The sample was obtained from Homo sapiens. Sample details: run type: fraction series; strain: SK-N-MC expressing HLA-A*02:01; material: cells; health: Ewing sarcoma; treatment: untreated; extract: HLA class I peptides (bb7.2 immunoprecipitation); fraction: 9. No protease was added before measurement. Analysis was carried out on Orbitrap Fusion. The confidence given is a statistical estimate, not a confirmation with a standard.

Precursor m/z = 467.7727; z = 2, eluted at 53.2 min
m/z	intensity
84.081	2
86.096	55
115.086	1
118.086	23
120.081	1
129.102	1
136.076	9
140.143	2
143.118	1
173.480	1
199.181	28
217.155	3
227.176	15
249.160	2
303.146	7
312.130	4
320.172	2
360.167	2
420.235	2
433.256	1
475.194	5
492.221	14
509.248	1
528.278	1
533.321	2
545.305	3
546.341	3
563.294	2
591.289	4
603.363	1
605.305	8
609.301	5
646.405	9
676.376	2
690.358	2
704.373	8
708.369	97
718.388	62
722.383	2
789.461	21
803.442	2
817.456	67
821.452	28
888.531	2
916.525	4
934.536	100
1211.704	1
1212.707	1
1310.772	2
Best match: LLYRGDVV
Estimated probability: 99%
Alternative assignments: nothing close
Formula: C43H71N11O12
Precursor mass error: +2.7 ppm
Intensity explained: 87%
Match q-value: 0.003
Order not shown by the fragments: none
Labelled peaks: 86.10 is imm. L/I, 118.09 is y1, 136.08 is imm. Y, 199.18 is a2, 217.16 is y2, 227.18 is b2, 320.17 is internal YR, 433.26 is internal LYR, 492.22 is internal YRGD, 528.28 is y5-NH3, 545.31 is y5, 546.34 is b4, 603.36 is b5, 690.36 is y6-H2O, 708.37 is y6, 718.39 is b6, 789.46 is a7, 803.44 is y7-H2O, 817.46 is b7, 821.45 is y7, 934.54 is prec